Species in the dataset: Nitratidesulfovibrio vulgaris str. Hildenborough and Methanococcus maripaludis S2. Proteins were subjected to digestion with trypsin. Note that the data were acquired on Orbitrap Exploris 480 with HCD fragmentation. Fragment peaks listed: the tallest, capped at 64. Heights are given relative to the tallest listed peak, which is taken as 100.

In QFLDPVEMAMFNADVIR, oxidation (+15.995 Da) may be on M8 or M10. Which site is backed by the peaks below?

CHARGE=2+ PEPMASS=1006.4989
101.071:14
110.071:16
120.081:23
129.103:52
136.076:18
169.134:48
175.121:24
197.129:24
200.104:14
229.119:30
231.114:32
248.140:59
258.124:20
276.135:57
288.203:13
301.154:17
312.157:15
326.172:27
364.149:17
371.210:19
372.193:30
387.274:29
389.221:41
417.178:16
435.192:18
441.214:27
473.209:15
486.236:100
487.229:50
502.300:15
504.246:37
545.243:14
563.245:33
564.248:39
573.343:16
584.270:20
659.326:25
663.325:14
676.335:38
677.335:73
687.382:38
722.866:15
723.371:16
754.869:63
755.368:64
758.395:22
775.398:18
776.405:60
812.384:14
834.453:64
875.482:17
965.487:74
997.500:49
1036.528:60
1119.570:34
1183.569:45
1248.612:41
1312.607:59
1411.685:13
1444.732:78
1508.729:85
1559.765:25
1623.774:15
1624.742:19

The site is M8, and the peptide is written QFLDPVEM(+15.99)AMFNADVIR. It is M8, and not M10, that fits y8 at 965.487 and y9 at 1036.528.

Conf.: 90%
Explained peaks:
| m/z | ion |
|---|---|
| 175.121 | y1 |
| 288.203 | y2 |
| 387.274 | y3 |
| 502.300 | y4 |
| 573.343 | y5 |
| 687.382 | y6 |
| 834.453 | y7 |
| 965.487 | y8 |
| 1036.528 | y9 |
| 1183.569 | y10 |
| 1312.607 | y11 |
| 1411.685 | y12 |
| 1508.729 | y13 |
| 754.869 | y13(2+) |
| 1623.774 | y14 |
| 812.384 | y14(2+) |
| 276.135 | b2 |
| 389.221 | b3 |
| 504.246 | b4 |
| 1119.570 | y10-64 |
| 1248.612 | y11-64 |
| 1444.732 | y13-64 |
| 722.866 | y13-64(2+) |
| 1559.765 | y14-64 |
| 258.124 | b2-18 |
| 371.210 | b3-18 |
| 372.193 | b3-17 |
| 486.236 | b4-18 |
| 487.229 | b4-17 |
| 584.270 | b5-17 |
| 101.071 | a1 |
| 248.140 | a2 |
| 169.134 | internal PV-28 |
| 197.129 | internal PV |
| 229.119 | internal LD |
| 312.157 | internal DPV |
| 326.172 | internal LDP |
| 473.209 | internal PVEM(+15.99) |
| 120.081 | Imm-F |
| 723.371 | y13-64(2+) M+1 |
| 755.368 | y13(2+) M+1 |